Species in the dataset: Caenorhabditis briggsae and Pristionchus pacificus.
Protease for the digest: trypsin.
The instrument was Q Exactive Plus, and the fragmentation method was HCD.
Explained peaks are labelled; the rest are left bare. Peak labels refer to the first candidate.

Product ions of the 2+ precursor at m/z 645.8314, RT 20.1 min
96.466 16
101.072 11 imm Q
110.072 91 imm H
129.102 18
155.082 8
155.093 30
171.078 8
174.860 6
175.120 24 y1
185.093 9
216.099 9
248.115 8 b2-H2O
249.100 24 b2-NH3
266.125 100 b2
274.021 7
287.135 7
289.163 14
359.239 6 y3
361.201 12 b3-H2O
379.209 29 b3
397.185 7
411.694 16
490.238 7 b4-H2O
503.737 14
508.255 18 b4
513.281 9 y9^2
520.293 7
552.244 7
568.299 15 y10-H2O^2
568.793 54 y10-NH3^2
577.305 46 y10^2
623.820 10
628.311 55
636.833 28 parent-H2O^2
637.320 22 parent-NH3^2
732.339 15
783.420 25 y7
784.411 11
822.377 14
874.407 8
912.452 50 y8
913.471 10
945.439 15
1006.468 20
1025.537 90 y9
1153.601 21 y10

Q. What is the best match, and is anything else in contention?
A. HQIEHGTELAR
P(correct): 99%

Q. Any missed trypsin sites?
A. Zero.

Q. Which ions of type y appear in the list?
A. y1, y3, y7, y8, y9 and y10.

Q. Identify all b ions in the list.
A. b2, b3 and b4.